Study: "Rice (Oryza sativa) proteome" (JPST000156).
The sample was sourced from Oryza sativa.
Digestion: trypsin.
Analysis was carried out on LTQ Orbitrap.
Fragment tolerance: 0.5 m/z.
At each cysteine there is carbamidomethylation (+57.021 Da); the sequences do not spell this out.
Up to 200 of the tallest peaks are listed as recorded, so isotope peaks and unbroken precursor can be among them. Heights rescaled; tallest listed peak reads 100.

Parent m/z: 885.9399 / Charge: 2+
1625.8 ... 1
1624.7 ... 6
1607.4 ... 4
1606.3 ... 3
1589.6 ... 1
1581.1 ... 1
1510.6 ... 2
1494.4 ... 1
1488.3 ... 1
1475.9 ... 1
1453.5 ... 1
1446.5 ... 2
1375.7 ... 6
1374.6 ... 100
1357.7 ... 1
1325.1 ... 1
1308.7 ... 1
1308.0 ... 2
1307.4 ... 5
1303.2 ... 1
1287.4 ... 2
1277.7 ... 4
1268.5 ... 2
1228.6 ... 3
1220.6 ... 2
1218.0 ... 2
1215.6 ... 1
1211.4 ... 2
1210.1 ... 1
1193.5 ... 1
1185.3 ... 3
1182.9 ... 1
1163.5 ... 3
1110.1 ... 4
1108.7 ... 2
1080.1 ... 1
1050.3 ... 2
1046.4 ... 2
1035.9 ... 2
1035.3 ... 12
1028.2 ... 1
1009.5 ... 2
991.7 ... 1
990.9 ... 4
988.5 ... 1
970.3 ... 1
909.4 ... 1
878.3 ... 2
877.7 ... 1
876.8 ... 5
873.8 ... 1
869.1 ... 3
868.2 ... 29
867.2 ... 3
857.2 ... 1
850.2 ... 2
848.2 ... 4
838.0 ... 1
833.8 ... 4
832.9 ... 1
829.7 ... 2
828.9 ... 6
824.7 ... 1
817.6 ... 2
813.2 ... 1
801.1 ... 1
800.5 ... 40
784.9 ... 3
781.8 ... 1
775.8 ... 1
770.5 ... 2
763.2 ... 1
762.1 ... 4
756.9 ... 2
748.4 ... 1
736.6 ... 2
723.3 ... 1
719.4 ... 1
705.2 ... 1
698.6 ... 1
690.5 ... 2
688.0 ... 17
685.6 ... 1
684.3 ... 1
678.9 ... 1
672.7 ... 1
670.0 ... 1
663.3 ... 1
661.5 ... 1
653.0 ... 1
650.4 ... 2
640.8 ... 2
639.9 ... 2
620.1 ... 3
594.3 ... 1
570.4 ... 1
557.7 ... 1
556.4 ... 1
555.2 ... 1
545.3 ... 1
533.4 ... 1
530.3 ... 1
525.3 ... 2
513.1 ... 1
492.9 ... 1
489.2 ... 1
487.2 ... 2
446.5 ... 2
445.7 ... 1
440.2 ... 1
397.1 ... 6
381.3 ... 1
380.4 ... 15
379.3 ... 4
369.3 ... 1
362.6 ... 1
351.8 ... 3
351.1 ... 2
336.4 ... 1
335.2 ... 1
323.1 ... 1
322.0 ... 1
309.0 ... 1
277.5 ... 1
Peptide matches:
#1 NGPGAPGGQSWTSQWLK (secure, 99%)
Modifications: none
Molecular formula: C79H115N23O24
Mass error: +9.4 ppm
Matched intensity: 55%
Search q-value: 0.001
Precursor neutral mass: 1769.865 Da
Order not shown by the fragments: P3-A5, S10-W11, T12-L16
Annotated peaks:
| m/z | ion |
|---|---|
| 380.4 | b5-NH3 |
| 381.3 | b5-NH3 isotope |
| 397.1 | b5 |
| 688.0 | y12++ |
| 762.1 | y6 |
| 763.2 | y6 isotope |
| 800.5 | y15++ |
| 828.9 | y16++ |
| 876.8 | prec-H2O++ |
| 1009.5 | b11 |
| 1035.3 | y8 |
| 1163.5 | y9 |
| 1277.7 | y11 |
| 1307.4 | b14-H2O |
| 1374.6 | y12 |
| 1375.7 | y12 isotope |
| 1624.7 | b16 |
| 1625.8 | b16 isotope |